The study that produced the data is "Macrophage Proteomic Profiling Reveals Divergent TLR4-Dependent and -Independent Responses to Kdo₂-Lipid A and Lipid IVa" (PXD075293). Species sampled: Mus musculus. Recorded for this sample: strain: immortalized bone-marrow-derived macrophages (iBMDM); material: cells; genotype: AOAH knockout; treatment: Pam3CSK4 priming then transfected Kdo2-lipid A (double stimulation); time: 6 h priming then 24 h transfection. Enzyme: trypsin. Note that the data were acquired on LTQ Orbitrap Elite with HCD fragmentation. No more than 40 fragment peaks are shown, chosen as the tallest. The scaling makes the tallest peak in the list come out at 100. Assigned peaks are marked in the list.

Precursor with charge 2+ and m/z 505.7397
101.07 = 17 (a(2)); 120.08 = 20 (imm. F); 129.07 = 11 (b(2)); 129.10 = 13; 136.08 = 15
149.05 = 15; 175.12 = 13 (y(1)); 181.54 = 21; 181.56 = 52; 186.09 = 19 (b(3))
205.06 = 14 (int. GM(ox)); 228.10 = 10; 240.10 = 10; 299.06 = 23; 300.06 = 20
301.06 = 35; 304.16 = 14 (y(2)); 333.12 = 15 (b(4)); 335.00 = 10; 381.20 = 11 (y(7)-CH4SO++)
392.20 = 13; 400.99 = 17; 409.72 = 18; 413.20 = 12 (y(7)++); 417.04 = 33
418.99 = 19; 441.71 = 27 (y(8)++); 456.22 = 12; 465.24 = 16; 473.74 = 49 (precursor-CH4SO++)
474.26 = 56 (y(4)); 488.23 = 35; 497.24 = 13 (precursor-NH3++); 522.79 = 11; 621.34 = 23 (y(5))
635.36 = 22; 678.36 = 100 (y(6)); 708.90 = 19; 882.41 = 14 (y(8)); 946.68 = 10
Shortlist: {"GAGM(ox)GFGLER": 0.99}
Modifications: oxidation on M4
Elemental formula: C42H67N13O14S
Monoisotopic mass: 1009.4651 Da
Intensity explained: 49%
Bonds covered: 7 of 9
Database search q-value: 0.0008
Protein: Heterogeneous nuclear ribonucleoprotein M (Hnrnpm, Q9D0E1)
Position in protein: 486-495
Taxon: Mus musculus
Specificity: one end was not made by the enzyme
Order taken from the database: G1-A2, G7-L8